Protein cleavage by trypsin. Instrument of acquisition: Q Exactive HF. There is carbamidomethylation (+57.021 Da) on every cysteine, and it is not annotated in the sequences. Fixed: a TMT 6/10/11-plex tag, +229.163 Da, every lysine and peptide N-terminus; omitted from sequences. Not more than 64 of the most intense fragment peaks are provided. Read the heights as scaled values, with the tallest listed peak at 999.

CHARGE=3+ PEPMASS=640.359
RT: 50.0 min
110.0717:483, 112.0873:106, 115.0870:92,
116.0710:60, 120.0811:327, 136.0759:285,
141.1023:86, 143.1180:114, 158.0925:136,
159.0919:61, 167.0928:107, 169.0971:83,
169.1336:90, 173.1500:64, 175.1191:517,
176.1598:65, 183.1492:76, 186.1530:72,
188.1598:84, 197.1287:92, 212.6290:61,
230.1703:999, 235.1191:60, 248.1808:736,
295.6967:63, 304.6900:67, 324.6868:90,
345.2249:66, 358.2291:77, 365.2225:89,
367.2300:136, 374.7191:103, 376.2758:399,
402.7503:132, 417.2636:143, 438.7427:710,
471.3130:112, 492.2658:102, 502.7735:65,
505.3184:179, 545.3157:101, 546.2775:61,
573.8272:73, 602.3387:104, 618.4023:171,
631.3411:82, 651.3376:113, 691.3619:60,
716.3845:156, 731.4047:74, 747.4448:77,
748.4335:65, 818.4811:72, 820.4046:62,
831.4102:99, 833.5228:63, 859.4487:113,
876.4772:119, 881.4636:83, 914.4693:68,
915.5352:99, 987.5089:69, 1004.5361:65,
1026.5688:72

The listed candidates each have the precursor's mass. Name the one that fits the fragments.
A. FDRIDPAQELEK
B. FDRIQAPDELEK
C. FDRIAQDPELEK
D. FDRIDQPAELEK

The answer is D.

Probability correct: 99%
Ion assignments:
112.09	Imm-R-NH3
120.08	Imm-F
230.17	cleaved tag
324.69	b3²⁺
365.22	y4-H2O²⁺
376.28	y1
438.74	b5²⁺
492.27	b2
502.77	b6²⁺
505.32	y2
618.40	y3
631.34	b3-NH3
651.34	b9²⁺
747.44	y4
818.48	y5
859.45	b5-NH3
876.48	b5
915.54	y6
987.51	b6-NH3
1004.54	b6
1026.57	y7-NH3